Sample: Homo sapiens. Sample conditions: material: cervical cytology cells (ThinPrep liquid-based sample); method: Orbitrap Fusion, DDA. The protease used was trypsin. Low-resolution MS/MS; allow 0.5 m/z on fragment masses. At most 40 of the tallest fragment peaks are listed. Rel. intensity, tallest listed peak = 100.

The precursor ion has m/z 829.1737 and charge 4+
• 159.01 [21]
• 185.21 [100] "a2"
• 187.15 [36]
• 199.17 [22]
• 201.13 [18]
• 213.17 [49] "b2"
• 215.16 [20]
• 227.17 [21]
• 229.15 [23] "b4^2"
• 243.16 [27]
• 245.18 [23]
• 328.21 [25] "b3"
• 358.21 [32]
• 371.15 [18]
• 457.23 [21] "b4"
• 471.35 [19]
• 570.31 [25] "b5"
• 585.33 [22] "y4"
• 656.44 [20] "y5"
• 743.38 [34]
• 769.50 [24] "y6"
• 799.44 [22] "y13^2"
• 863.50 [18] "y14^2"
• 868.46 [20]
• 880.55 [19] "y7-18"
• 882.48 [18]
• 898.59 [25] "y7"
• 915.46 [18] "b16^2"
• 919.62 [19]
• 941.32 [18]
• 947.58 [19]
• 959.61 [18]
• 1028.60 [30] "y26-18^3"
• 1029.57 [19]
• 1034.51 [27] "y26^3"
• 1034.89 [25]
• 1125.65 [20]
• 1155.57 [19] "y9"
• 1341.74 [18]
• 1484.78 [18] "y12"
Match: VLDELTLSKTDLEMQIESLNE[Methyl]ELAYM[Oxidation]KK
Probability correct: 15%
Could also be: VLDELTLSKTDLEMQIE[Methyl]SLNEELAYM[Oxidation]KK 15%